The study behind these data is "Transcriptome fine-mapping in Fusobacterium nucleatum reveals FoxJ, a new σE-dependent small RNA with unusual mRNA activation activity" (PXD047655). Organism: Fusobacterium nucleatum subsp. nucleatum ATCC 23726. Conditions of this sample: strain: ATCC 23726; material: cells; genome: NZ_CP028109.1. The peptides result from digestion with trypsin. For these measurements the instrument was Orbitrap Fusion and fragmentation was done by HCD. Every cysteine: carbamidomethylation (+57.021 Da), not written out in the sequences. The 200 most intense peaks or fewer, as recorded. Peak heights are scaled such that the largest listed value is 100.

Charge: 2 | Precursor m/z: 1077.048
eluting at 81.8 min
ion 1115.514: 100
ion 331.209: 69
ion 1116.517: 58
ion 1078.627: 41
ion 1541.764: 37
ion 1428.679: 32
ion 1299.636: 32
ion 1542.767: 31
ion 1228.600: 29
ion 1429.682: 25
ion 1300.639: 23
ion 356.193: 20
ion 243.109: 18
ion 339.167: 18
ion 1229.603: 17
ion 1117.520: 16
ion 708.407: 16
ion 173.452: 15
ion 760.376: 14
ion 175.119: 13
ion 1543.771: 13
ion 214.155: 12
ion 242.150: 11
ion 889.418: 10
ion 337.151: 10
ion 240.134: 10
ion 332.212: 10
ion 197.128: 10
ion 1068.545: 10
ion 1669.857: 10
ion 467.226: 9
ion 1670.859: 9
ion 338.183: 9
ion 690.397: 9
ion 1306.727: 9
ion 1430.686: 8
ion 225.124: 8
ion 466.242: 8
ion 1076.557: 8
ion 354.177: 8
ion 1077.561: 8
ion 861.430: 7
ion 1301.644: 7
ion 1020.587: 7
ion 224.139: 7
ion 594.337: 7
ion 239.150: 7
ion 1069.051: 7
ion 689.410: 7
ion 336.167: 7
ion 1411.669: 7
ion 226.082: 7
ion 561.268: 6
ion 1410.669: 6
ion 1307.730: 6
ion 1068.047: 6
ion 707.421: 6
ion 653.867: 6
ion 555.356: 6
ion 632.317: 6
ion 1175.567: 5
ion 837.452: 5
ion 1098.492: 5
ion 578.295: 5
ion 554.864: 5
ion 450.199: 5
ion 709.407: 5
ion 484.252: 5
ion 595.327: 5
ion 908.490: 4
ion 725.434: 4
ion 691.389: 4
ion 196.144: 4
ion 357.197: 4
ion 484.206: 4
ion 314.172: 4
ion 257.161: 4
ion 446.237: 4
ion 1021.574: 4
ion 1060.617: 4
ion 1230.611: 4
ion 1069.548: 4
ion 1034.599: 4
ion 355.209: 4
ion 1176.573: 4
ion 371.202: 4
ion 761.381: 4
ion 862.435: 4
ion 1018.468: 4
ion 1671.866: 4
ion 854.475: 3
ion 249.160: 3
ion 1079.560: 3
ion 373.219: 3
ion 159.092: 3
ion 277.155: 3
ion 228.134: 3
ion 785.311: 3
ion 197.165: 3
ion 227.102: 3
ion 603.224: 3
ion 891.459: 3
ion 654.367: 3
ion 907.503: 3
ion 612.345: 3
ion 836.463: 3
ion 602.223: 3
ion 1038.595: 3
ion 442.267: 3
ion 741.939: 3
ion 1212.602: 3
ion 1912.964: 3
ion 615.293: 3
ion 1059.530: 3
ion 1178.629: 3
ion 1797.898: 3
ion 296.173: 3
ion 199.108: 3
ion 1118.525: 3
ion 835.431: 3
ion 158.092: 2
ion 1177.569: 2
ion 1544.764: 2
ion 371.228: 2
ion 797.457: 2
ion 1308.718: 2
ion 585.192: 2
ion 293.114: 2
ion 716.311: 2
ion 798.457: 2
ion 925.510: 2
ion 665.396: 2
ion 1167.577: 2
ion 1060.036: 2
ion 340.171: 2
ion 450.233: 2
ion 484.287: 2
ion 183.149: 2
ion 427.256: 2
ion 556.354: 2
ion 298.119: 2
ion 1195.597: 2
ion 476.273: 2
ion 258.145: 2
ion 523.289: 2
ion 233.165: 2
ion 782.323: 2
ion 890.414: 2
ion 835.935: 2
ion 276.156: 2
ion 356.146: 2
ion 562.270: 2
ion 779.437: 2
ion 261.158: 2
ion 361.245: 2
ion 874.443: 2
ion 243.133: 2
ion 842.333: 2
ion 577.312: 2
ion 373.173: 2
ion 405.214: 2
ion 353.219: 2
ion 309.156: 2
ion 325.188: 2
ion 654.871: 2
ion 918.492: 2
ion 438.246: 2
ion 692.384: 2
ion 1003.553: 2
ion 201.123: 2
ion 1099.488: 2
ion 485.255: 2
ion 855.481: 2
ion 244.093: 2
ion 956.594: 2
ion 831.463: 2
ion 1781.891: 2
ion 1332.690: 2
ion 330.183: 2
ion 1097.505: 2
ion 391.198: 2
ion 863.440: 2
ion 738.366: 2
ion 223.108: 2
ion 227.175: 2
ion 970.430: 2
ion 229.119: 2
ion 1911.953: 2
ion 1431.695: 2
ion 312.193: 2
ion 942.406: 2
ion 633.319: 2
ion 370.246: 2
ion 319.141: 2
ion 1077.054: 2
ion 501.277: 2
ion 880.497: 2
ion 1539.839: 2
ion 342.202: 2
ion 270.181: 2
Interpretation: QLNQKLEALPEEQWDGVR, fairly high, 90%
Mods: none
Share of listed intensity explained: 70%
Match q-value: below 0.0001
Protein: 2-hydroxyglutaryl-CoA dehydratase D-component (hgdB, D5RC19)
Position in protein: 217-234
Fragment matches: 1115.514 = y9; 331.209 = y3; 1116.517 = y9 iso1; 1541.764 = y13; 1428.679 = y12; 1299.636 = y11; 1542.767 = y13 iso1; 1228.600 = y10; 1429.682 = y12 iso1; 1300.639 = y11 iso1; 356.193 = b3; 243.109 = int. NQ; 339.167 = b3-NH3; 1229.603 = y10 iso1; 1117.520 = y9 iso2; 708.407 = b6-NH3; 760.376 = y6; 175.119 = y1; 1543.771 = y13 iso2; 214.155 = a2; 242.150 = b2; 889.418 = y7; 332.212 = y3 iso1; 1068.545 = p-NH3++; 1669.857 = y14; 467.226 = b4-NH3; 1670.859 = y14 iso1; 338.183 = b3-H2O; 1430.686 = y12 iso2; 225.124 = b2-NH3; 466.242 = b4-H2O; 1301.644 = y11 iso2; 1020.587 = b9-H2O; 224.139 = b2-H2O; 594.337 = b5-H2O; 1069.051 = p-NH3++ iso1; 1411.669 = y12-H2O iso1; 1410.669 = y12-H2O; 1068.047 = p-H2O++; 707.421 = b6-H2O; 632.317 = y5; 837.452 = b7-NH3; 1098.492 = y9-NH3; 709.407 = b6-NH3 iso1; 484.252 = b4; 908.490 = b8-NH3; 725.434 = b6; 357.197 = b3 iso1; 484.206 = int. PEEQ; 314.172 = int. LEA; 257.161 = y2-NH3; 446.237 = y4; 1021.574 = b9-NH3; 1230.611 = y10 iso2; 1069.548 = p-NH3++ iso2; 371.202 = int. NQK; 761.381 = y6 iso1; 1018.468 = y8; 1671.866 = y14 iso2; 854.475 = b7; 159.092 = W immonium; 228.134 = int. LN; 785.311 = int. PEEQWD; 227.102 = int. PE; 907.503 = b8-H2O; 612.345 = b5; 836.463 = b7-H2O; 1038.595 = b9; 442.267 = int. KLEA; 1912.964 = y16 iso1; 615.293 = y5-NH3; 199.108 = int. PE-CO; 1118.525 = y9 iso3; 835.431 = y14++; 158.092 = y1-NH3; 1544.764 = y13 iso3; 371.228 = int. KLE; 925.510 = b8; 340.171 = b3-NH3 iso1; 484.287 = int. LNQK; 427.256 = int. LEAL; 890.414 = y7 iso1; 835.935 = y14++ iso1; 356.146 = int. PEE; 243.133 = int. LE; 353.219 = int. KLE-H2O; 1099.488 = y9-NH3 iso1; 485.255 = b4 iso1; 855.481 = b7 iso1; 1097.505 = y9-H2O; 1911.953 = y16; 1431.695 = y12 iso3; 633.319 = y5 iso1; 370.246 = int. QKL; 1077.054 = p++